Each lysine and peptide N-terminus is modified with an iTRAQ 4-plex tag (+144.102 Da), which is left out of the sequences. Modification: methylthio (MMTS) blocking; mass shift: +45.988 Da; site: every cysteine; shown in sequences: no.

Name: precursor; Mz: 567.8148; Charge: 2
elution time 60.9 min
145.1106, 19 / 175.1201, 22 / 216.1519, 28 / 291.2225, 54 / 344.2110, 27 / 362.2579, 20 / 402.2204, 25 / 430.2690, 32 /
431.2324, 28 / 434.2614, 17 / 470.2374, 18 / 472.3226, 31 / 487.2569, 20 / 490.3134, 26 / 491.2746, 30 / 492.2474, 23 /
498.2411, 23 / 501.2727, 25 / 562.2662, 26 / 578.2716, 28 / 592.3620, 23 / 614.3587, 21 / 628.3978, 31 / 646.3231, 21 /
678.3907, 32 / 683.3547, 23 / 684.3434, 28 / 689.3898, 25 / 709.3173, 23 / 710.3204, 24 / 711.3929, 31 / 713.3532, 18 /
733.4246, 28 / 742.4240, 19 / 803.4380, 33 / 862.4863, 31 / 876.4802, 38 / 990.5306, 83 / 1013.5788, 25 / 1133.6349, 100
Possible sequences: {"QEVIQFAR": "fairly high"}
Modified residues: only the fixed ones; Molecular formula: C48[13C]3H83N14[15N]O14; Bond coverage: 6 of 7; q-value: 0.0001; Source protein: Alpha-glucan family phosphorylase (DN052_00435, A0A2W1KGM1); Residues: 460-467; Species: Acidithiobacillus ferrooxidans
Peak labels: y1 +R (175.1201) | y6 (733.4246) | y7 +E (862.4863) | b3 +QEV (501.2727) | b4 +I (614.3587) | b5 +Q (742.4240) | whole tag (145.1106)

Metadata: The sample was prepared from Acidithiobacillus ferrooxidans ATCC 53993. Experimental condition: strain: ATCC 53993; material: cells; itraq mix: control (114), adapted to 100 mM CdSO4 (115), 60 min shock in 75 mM CdSO4 (116). The proteins underwent trypsin digestion. The instrument in this experiment was TripleTOF 5600.